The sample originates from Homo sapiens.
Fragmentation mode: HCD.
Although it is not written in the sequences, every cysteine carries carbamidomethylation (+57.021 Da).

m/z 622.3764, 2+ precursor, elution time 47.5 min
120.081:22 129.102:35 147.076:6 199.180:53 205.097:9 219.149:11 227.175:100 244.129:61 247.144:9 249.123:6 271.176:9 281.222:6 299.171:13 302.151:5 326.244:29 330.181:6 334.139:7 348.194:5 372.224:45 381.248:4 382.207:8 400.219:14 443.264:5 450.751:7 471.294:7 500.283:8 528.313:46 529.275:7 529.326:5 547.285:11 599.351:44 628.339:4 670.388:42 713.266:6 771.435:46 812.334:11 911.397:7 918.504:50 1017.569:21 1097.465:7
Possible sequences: {"LLVFTAAGVKPQ": "almost certain, 99%"}
Modified residues: none
Formula: C59H98N14O15
Explained intensity: 80%
Cleavages seen: 10 of 11
Protein: Bifunctional polynucleotide phosphatase/kinase (PNKP, Q96T60)
Position in protein: 153-164
Protein's organism: Homo sapiens
Peaks accounted for:
- 147.076: y1
- 244.129: y2
- 372.224: y3
- 471.294: y4
- 528.313: y5
- 599.351: y6
- 670.388: y7
- 771.435: y8
- 918.504: y9
- 1017.569: y10
- 227.175: b2
- 326.244: b3
- 450.751: y9-H2O(2+)
- 500.283: y10-H2O(2+)
- 199.180: a2
- 219.149: int. VF-CO
- 247.144: int. VF
- 249.123: int. FT
- 299.171: int. AAGV
- 330.181: int. VFT-H2O
- 348.194: int. VFT
- 120.081: Imm-F